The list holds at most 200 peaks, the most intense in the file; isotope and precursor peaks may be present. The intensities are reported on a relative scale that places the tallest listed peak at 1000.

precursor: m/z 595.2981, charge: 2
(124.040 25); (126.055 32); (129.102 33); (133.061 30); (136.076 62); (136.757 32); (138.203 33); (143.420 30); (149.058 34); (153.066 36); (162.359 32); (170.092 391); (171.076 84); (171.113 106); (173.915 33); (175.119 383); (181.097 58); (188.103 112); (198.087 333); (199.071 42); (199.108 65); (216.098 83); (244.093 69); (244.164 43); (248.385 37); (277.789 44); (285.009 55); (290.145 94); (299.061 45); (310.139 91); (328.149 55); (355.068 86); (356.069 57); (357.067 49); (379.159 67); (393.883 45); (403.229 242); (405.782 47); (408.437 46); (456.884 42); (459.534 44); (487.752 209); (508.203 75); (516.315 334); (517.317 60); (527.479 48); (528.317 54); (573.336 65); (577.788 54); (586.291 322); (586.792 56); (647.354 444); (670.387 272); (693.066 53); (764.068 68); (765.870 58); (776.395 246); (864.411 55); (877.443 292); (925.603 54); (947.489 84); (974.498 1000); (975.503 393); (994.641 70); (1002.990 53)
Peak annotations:
175.119 y1 +R
290.145 y2 +D
403.229 y3 +I
516.315 y4 +L
647.354 y5 +M
776.395 y6 +E
877.443 y7 +T
974.498 y8 +P
487.752 y8 2+
216.098 b2 +QS
198.087 b2-H2O
199.071 b2-NH3
188.103 a2
586.291 parent-H2O 2+
171.113 internal-PT-CO
181.097 internal-PT-H2O
199.108 internal-PT
310.139 internal-PTE-H2O
328.149 internal-PTE
517.317 y4 M+1
586.792 parent-H2O 2+ M+1
975.503 y8 M+1
Candidate: QSPTEMLIDR
Estimated confidence: almost certain, 99%
Lower-ranked matches: none
Theoretical neutral mass: 1188.5809 Da
Share of listed intensity explained: 65%
Protein match: Catalase-peroxidase (katG, A0A2K8U2Z3)
Residues: 603-612
Order taken from the database: Q1-S2

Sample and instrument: The sample was taken from Candidatus Thiodictyon syntrophicum str. Cad16. Experimental condition: strain: Cad16T; genome: GCA_002813775.1; material: cells from in situ dialysis bag culture; medium: autotrophic Pfennig's medium II; setting: Lake Cadagno chemocline, in situ. Proteins were cut into peptides with trypsin. Instrument used: Q Exactive. Fragmentation used: HCD.